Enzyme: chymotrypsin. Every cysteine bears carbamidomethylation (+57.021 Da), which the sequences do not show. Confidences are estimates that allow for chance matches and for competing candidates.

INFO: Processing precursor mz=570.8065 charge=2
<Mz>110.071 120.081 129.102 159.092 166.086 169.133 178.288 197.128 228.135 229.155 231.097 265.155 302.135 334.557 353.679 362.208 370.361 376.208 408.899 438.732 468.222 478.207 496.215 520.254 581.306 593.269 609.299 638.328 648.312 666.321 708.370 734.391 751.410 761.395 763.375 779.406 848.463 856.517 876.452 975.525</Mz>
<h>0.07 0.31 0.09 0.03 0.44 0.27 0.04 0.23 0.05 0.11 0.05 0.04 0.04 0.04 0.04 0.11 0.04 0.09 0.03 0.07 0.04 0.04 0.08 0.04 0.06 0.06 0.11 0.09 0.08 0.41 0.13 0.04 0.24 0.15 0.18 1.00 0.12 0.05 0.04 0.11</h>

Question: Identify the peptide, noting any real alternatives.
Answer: AGTEHLGLPVF
Conf.: confident

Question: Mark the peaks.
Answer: {"166.086": "y1", "265.155": "y2", "362.208": "y3", "496.215": "b5", "609.299": "b6", "666.321": "b7", "779.406": "b8", "876.452": "b9", "438.732": "b9^2", "975.525": "b10", "478.207": "b5-H2O", "648.312": "b7-H2O", "761.395": "b8-H2O", "468.222": "a5", "581.306": "a6", "638.328": "a7", "751.410": "a8", "848.463": "a9", "169.133": "internal PV-CO", "197.128": "internal PV", "231.097": "internal TE", "110.071": "imm(H)", "120.081": "imm(F)"}

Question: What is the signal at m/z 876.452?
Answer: m/z: 876.452 | Ion: b9 | Description: the first 9 residues (AGTEHLGLP), charge 1+

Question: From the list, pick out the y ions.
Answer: y1, y2 and y3.